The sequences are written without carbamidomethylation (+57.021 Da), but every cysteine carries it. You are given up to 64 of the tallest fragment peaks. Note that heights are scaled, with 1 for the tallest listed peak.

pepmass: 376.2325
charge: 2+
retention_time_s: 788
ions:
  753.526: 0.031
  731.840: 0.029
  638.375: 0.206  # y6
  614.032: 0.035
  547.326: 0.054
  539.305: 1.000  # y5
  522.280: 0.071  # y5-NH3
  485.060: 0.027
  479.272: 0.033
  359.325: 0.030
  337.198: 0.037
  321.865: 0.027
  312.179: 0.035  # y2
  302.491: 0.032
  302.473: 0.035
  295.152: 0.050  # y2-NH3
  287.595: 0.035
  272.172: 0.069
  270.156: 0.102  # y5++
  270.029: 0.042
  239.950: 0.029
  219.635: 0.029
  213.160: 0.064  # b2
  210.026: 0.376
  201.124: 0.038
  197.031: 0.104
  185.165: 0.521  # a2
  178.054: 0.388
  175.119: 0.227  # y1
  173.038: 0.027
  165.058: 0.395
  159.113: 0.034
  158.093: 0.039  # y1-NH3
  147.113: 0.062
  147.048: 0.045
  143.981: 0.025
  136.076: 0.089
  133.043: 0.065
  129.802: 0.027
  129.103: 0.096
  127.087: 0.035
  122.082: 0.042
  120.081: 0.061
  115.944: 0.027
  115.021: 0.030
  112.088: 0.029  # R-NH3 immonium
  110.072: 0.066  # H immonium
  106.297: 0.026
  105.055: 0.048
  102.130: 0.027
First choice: LVGGLHR [strong]
Modified residues: none
Molecular formula: C33H58N12O8
Calculated monoisotopic mass: 750.4501 Da
Share of listed intensity explained: 48%
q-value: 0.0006
Taxon: Homo sapiens

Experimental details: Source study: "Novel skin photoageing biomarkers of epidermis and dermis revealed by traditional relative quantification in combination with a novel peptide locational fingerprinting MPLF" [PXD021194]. The sample derives from Homo sapiens. Protein digestion was performed with trypsin. For these measurements the instrument was Q Exactive.